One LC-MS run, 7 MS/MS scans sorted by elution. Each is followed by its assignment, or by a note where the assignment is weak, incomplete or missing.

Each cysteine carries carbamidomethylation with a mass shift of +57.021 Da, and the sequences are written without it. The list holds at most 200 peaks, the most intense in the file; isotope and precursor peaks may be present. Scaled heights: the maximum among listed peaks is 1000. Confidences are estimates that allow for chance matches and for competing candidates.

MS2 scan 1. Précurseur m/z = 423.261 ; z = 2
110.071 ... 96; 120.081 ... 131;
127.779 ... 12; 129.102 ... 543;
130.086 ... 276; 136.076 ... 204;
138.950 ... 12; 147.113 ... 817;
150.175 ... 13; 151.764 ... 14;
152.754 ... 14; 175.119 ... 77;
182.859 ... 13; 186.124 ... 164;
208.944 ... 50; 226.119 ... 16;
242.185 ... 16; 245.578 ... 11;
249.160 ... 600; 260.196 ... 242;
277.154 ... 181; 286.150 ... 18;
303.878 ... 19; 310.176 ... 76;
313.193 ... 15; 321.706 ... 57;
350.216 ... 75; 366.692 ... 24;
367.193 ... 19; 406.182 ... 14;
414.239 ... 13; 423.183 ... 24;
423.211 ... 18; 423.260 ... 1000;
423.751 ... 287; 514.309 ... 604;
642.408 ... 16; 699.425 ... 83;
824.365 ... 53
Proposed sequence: no peptide assigned
Measured neutral mass: 844.507 Da

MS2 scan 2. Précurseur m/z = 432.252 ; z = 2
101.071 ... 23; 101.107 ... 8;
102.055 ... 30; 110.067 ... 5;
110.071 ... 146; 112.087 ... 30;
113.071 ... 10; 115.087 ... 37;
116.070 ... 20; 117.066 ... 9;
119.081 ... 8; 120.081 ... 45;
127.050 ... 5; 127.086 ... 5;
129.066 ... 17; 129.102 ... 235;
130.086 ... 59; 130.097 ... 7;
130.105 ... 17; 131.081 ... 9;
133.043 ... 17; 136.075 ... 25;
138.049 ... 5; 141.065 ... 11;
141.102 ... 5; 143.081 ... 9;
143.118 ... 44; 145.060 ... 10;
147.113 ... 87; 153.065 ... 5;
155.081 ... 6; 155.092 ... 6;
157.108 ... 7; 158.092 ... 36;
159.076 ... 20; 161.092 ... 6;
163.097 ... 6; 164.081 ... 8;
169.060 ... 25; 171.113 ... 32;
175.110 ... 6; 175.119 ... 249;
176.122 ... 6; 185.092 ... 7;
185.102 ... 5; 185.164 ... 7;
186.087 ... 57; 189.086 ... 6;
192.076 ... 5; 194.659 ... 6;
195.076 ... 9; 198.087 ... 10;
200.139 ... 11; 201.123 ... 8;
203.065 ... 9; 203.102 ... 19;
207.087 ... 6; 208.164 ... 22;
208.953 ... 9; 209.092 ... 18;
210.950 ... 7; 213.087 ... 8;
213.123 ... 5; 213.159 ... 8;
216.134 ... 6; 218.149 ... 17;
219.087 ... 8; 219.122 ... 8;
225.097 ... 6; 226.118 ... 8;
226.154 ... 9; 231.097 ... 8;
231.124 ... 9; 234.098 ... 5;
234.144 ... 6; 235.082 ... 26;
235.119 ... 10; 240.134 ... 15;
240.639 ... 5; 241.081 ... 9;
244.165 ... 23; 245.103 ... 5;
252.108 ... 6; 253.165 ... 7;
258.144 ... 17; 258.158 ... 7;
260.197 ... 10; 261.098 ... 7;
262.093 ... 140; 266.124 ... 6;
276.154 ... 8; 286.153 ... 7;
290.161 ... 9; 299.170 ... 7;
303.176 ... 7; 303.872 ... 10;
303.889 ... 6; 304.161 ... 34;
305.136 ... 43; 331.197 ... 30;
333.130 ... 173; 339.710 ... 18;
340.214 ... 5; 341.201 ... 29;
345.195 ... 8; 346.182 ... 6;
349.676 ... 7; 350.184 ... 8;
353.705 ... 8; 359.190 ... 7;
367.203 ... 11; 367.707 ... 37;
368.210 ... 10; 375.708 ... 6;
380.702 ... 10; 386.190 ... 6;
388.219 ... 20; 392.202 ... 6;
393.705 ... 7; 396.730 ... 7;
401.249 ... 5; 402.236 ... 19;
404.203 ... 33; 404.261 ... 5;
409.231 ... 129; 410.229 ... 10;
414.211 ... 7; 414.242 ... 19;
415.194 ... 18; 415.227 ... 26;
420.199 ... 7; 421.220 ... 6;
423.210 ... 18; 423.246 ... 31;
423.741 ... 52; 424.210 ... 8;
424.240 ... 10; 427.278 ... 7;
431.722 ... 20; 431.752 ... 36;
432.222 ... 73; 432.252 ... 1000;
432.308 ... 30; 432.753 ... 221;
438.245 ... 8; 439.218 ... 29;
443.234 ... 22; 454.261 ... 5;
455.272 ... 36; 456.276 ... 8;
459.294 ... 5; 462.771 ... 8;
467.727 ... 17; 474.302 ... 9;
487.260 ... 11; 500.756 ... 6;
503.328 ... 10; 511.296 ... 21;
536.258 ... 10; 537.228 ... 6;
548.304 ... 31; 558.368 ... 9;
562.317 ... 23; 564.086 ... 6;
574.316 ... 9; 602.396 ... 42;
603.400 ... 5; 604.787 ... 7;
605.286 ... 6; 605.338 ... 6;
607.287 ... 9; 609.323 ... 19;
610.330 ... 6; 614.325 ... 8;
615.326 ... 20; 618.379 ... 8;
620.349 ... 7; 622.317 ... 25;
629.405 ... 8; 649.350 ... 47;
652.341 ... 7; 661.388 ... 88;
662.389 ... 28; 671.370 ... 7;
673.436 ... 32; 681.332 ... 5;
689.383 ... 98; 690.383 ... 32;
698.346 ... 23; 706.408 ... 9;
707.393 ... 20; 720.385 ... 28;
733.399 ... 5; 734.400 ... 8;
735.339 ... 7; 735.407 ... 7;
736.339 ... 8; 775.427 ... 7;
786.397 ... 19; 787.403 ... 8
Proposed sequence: unknown
Measured neutral mass: 862.489 Da

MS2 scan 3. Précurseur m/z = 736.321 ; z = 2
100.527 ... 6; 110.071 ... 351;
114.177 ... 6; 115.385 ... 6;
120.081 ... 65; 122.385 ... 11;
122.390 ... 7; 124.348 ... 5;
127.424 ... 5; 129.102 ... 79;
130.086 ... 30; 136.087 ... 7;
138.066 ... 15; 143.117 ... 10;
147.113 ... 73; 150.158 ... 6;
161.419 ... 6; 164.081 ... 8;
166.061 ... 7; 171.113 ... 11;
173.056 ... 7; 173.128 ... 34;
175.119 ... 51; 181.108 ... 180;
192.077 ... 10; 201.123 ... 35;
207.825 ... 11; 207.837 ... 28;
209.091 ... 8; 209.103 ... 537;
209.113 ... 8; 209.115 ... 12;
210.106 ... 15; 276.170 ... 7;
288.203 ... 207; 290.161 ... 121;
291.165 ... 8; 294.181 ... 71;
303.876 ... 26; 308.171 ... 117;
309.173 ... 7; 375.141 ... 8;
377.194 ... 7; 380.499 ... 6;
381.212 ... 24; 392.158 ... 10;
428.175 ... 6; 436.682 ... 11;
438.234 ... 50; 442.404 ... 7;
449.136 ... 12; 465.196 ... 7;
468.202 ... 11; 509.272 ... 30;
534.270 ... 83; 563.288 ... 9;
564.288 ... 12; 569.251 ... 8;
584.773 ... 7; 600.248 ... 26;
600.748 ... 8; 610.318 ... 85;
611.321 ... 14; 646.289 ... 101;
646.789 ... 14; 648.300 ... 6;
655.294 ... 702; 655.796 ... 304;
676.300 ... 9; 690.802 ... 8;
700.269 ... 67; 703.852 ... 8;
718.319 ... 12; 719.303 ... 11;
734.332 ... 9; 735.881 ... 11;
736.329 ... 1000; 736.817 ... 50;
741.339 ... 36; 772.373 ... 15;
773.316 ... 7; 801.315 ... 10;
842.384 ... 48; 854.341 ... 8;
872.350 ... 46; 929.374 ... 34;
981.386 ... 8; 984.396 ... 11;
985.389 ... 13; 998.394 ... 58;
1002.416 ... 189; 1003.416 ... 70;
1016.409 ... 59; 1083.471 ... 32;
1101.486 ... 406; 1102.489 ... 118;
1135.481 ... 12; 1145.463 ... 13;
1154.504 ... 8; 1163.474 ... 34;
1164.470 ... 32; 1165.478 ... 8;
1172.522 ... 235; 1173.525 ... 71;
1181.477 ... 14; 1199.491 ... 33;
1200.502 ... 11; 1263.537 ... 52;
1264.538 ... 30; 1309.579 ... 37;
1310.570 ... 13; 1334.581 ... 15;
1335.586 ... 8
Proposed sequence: not identified
Measured neutral mass: 1470.627 Da

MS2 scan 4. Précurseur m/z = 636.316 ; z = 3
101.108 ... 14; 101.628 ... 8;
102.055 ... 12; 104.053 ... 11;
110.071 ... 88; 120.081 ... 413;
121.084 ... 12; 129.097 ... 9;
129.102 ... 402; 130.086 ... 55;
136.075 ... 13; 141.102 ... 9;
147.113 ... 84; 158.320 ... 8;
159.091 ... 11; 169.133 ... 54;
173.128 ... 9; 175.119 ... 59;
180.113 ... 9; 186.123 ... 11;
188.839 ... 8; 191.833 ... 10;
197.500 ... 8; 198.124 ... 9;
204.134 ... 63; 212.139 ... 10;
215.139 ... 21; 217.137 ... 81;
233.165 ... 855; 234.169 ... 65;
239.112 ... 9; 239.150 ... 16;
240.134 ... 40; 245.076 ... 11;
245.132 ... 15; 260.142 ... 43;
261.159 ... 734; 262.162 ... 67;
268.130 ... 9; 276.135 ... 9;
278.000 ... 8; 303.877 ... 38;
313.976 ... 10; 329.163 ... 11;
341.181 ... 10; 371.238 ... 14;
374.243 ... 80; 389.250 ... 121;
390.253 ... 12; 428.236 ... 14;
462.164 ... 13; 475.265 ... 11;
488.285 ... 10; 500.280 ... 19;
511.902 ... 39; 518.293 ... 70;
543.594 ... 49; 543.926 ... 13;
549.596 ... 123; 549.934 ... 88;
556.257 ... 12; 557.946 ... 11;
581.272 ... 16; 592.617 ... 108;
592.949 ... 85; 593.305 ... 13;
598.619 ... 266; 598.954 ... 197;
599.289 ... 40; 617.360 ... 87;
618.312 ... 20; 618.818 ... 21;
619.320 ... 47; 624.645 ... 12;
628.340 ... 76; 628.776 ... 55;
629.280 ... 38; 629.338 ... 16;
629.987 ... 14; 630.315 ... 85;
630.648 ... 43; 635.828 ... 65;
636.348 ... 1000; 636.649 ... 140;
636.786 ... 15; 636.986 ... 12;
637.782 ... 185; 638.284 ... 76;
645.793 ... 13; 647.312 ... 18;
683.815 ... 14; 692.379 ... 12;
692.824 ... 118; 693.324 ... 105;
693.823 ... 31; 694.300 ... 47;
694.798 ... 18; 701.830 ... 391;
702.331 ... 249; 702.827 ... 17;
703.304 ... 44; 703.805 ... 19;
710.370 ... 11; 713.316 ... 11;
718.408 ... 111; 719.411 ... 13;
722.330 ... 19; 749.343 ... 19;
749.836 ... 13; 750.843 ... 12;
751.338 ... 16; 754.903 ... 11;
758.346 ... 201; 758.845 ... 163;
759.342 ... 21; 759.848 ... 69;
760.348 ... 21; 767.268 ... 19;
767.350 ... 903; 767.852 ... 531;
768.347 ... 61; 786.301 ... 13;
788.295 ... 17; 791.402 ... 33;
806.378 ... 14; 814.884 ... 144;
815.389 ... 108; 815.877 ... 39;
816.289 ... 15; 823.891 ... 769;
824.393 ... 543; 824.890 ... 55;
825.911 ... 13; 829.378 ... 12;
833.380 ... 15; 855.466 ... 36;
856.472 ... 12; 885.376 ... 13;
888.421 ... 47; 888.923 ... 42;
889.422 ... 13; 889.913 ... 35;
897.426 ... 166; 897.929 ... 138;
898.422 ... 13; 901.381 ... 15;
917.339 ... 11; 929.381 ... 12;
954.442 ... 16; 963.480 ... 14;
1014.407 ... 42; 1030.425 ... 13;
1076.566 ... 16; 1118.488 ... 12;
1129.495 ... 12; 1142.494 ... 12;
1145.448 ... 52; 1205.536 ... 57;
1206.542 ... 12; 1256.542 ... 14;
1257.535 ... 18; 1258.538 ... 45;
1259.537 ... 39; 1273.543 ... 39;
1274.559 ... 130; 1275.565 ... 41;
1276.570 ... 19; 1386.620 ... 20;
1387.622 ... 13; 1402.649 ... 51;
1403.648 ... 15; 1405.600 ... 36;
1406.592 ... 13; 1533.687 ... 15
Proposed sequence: unassigned
Measured neutral mass: 1905.926 Da

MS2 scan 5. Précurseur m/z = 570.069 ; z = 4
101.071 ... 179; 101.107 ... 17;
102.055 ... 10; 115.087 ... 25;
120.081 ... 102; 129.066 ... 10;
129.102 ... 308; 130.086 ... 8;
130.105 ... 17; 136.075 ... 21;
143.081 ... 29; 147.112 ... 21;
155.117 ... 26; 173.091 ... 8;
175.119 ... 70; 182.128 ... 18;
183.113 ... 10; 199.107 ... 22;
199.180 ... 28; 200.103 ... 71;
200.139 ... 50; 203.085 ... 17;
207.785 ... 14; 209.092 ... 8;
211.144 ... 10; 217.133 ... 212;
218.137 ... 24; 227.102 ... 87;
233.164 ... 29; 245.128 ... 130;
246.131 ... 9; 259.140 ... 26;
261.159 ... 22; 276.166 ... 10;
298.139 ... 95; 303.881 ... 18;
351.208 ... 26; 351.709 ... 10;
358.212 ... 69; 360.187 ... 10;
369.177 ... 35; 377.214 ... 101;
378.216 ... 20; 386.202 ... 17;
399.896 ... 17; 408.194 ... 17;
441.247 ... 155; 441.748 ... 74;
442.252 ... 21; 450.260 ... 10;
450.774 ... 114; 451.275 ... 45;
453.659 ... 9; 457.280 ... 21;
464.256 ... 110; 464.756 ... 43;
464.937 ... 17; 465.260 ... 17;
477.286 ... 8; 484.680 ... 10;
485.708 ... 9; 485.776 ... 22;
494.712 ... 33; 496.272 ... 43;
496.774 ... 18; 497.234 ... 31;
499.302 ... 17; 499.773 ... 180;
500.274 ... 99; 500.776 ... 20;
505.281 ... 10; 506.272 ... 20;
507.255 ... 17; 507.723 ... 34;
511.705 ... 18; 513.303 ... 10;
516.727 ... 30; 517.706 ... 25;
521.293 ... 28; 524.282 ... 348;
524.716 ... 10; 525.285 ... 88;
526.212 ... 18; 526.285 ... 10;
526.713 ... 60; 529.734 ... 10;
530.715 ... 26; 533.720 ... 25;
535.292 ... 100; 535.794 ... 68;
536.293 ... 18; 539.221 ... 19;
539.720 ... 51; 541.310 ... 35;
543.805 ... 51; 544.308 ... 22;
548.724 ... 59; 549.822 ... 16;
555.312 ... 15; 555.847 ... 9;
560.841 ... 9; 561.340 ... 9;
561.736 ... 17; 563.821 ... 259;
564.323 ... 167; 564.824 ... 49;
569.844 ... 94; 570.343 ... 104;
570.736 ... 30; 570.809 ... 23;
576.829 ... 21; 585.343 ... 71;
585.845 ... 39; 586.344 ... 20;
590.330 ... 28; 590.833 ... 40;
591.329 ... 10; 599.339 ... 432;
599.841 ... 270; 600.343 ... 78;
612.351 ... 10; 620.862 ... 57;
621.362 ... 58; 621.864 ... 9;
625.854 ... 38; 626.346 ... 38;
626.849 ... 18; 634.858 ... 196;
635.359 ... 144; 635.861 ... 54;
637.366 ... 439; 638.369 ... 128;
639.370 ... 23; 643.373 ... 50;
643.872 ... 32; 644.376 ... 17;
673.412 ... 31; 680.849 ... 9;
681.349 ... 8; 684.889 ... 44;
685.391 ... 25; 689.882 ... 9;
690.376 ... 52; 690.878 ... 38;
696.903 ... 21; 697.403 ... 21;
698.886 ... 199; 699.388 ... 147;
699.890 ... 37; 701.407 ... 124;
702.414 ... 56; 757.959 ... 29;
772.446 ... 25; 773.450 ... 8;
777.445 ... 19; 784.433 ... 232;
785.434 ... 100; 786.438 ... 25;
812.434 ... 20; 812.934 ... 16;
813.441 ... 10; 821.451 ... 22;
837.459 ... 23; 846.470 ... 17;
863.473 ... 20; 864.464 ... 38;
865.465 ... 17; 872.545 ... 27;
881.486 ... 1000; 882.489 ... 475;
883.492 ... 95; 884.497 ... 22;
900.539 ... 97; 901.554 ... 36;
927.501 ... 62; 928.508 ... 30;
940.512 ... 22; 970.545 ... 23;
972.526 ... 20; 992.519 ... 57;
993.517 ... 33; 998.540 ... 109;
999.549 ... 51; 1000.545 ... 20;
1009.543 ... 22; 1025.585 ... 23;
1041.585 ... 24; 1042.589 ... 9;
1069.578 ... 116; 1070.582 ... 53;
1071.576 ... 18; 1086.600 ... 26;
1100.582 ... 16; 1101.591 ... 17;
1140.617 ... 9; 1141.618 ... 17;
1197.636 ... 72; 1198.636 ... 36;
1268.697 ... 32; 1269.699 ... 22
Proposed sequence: not identified
Measured neutral mass: 2276.247 Da

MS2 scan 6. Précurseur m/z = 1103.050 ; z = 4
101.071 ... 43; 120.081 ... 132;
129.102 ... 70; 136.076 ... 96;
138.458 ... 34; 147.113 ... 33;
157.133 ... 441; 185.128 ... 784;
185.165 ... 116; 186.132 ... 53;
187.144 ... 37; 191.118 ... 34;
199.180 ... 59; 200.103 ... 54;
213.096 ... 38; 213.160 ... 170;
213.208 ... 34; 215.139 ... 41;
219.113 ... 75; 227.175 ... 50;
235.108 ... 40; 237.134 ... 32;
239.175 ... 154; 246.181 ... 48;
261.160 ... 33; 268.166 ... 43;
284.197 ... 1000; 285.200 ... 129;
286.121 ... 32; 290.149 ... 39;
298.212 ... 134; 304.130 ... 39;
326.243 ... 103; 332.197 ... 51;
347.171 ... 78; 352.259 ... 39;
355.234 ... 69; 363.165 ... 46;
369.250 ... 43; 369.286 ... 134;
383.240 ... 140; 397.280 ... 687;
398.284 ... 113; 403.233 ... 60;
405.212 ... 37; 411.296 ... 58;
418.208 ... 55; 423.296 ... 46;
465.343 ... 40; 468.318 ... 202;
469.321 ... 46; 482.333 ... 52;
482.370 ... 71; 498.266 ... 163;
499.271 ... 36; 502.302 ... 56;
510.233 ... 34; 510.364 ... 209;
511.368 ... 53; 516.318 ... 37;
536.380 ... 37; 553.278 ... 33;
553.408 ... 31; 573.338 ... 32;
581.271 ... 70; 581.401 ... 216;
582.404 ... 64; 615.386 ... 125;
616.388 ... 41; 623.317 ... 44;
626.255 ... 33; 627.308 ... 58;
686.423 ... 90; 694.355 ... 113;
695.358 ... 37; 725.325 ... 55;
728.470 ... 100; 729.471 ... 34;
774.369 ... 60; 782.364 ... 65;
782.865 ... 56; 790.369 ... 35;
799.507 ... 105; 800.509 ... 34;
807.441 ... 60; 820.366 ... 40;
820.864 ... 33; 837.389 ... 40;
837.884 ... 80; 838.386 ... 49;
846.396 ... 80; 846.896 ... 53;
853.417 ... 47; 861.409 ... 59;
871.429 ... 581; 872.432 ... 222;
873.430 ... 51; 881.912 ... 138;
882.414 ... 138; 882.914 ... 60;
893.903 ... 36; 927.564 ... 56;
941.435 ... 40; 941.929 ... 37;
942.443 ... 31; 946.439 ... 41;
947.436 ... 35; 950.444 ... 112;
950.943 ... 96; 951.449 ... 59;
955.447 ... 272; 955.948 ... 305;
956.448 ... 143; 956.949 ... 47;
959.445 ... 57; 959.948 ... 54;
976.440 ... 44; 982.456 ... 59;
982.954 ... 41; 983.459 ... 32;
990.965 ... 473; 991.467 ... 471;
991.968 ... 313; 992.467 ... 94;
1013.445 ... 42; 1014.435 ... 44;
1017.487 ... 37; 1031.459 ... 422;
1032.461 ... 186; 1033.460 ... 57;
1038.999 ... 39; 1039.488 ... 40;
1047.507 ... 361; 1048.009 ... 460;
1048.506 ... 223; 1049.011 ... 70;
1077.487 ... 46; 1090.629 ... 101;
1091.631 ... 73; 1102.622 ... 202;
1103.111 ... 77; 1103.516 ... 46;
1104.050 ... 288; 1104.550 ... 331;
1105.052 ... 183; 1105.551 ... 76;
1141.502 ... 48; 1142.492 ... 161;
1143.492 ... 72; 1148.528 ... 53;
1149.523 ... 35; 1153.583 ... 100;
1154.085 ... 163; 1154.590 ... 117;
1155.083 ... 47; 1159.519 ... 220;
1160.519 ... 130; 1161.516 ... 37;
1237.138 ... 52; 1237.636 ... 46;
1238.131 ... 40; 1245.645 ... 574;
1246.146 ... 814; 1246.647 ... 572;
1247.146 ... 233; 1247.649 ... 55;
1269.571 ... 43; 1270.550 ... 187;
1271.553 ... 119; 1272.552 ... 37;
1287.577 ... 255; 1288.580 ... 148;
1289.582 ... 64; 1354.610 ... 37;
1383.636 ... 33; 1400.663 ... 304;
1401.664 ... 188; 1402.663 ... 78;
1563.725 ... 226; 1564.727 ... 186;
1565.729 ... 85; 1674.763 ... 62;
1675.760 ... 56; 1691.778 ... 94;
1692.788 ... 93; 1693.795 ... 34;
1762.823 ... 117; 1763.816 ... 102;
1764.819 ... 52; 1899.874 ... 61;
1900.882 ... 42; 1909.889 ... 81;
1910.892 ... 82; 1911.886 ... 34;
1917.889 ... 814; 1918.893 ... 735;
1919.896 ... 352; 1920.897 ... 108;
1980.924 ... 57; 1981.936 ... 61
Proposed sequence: unassigned
Measured neutral mass: 4408.171 Da

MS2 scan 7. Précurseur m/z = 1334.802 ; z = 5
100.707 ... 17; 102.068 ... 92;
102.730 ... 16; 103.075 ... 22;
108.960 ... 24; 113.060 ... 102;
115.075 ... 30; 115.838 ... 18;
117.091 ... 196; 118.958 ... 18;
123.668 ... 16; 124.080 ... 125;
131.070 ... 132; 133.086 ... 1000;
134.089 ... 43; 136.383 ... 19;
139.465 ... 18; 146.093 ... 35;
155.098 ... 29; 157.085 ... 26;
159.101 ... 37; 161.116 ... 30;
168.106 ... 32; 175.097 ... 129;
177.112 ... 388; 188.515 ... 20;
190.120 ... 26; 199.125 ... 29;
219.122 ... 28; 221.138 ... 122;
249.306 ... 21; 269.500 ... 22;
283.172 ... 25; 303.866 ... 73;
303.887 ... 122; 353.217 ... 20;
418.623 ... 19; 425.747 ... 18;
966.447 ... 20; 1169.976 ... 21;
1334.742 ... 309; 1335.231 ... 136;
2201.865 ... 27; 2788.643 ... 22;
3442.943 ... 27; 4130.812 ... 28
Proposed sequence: no peptide assigned
Measured neutral mass: 6668.974 Da

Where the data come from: Sample from Homo sapiens. Conditions of this sample: material: right atrium biopsy; clinical group: mitral valve regurgitation; fraction: 6. Peptides were generated by digestion with trypsin. Spectra from Q Exactive, fragmentation method HCD.